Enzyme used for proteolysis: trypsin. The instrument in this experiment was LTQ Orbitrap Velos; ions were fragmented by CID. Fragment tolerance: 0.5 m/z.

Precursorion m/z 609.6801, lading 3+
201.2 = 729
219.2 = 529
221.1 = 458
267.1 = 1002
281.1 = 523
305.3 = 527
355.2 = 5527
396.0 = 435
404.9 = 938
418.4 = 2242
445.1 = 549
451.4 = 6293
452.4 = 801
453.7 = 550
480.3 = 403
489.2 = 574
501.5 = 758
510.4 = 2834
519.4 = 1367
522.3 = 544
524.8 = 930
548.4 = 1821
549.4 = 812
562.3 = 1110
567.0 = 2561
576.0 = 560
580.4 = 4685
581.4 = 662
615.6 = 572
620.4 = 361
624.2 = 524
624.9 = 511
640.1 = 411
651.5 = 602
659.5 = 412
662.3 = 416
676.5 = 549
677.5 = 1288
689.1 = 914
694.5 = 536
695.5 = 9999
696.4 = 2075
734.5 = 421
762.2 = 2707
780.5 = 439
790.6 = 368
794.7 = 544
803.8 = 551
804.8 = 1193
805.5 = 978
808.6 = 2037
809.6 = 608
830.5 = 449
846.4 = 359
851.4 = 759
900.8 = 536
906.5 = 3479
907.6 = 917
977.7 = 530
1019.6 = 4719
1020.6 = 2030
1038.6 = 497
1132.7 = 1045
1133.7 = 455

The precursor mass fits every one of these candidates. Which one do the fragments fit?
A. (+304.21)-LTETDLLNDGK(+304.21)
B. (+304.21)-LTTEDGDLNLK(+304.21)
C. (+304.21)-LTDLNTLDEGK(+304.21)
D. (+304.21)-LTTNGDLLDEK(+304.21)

Answer: D
Count of matched b and y ions: 4 for A, 7 for B, 3 for C and 12 for D.

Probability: 0.99
Annotation: y4++ 404.9, b1+ 418.4, y1+ 451.4, y1+ M+1 452.4, b2+ 519.4, b8++ 567.0, y2+ 580.4, y2+ M+1 581.4, b3+ 620.4, y3-H2O+ 677.5, b10++ 689.1, y3+ 695.5, y3+ M+1 696.4, b4+ 734.5, y4-H2O+ 790.6, y4+ 808.6, y4+ M+1 809.6, b6+ 906.5, b6+ M+1 907.6, b7+ 1019.6, b7+ M+1 1020.6, b8+ 1132.7, b8+ M+1 1133.7